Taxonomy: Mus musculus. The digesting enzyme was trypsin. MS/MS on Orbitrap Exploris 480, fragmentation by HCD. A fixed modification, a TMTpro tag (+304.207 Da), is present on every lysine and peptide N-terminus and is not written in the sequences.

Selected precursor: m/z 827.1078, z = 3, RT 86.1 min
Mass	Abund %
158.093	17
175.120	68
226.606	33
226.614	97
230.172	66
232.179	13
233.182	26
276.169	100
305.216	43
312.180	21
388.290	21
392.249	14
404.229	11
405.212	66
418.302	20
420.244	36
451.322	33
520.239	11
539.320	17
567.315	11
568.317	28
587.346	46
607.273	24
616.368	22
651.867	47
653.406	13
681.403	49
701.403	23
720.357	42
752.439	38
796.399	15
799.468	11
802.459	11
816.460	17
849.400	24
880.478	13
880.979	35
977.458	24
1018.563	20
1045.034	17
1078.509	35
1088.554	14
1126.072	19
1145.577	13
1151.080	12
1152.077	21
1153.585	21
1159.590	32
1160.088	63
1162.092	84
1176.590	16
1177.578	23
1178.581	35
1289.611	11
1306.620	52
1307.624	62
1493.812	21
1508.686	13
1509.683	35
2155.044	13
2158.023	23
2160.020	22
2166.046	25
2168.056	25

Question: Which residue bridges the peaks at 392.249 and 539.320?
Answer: The observed gap, 147.071, agrees with the residue mass of phenylalanine (F), 147.068.

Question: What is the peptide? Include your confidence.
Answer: SFKSDEVTQEISDETR (99%)

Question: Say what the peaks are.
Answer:
* 175.120 = y1 +R
* 276.169 = y2 +T
* 405.212 = y3 +E
* 520.239 = y4 +D
* 607.273 = y5 +S
* 720.357 = y6 +I
* 849.400 = y7 +E
* 977.458 = y8 +Q
* 1078.509 = y9 +T
* 1177.578 = y10 +V
* 1306.620 = y11 +E
* 1508.686 = y13 +SD
* 392.249 = b1 +S
* 539.320 = b2 +F
* 587.346 = b5++ +KSD
* 651.867 = b6++ +E
* 701.403 = b7++ +V
* 880.478 = b10++ +TQE
* 158.093 = y1-NH3
* 305.216 = whole tag
* 1307.624 = y11 isotope

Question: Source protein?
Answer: Mitogen-activated protein kinase kinase kinase kinase 5 (Map4k5, Q8BPM2), residues 795 to 810.